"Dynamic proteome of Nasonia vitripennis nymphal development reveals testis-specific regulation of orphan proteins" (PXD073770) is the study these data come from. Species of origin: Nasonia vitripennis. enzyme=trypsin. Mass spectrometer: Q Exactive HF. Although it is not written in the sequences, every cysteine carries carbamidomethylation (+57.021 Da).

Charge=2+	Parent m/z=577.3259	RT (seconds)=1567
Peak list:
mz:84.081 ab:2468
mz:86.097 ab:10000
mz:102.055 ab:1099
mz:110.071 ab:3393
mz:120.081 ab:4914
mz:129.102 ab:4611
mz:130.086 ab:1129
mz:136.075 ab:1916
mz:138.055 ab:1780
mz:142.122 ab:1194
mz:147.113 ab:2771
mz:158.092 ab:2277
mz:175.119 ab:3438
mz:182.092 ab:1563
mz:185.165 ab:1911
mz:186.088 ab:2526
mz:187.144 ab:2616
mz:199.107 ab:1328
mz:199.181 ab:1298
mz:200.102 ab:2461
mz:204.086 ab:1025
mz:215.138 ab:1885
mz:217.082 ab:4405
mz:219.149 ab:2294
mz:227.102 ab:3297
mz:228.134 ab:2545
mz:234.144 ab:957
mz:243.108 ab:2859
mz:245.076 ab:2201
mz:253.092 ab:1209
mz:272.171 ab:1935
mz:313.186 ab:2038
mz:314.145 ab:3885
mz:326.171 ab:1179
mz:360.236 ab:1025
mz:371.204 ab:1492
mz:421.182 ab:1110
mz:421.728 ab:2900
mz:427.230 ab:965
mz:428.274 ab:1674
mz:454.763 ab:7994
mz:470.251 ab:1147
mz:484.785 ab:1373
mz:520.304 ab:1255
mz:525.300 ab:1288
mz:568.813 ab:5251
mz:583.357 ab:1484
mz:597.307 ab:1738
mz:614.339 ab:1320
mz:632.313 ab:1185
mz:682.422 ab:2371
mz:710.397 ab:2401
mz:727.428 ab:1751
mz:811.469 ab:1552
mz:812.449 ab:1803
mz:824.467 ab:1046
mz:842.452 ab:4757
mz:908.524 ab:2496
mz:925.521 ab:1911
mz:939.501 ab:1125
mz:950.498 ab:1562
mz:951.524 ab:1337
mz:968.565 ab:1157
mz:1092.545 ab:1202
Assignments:
m/z 175.119: y1
m/z 272.171: y2
m/z 428.274: y3
m/z 614.339: y5
m/z 727.428: y6
m/z 968.565: y9
m/z 484.785: y9^2
m/z 520.304: y10^2
m/z 186.088: b2
m/z 243.108: b3
m/z 314.145: b4
m/z 427.230: b5
m/z 597.307: y5-NH3
m/z 710.397: y6-NH3
m/z 951.524: y9-NH3
m/z 158.092: a2
m/z 568.813: precursor-NH3^2
m/z 200.102: internal AGA
m/z 313.186: internal AGAI
m/z 86.097: immonium L/I
m/z 102.055: immonium E
Best match: NAGAILGERPR
Confidence: confident, 99%
Runners-up: n/a
Molecular formula: C48H84N18O15
Calculated monoisotopic mass: 1152.6364 Da
Mass error: +0.8 ppm
Intensity explained: 36%
Observed mass: 1152.637 Da
Stretches of unproven order: G7-E8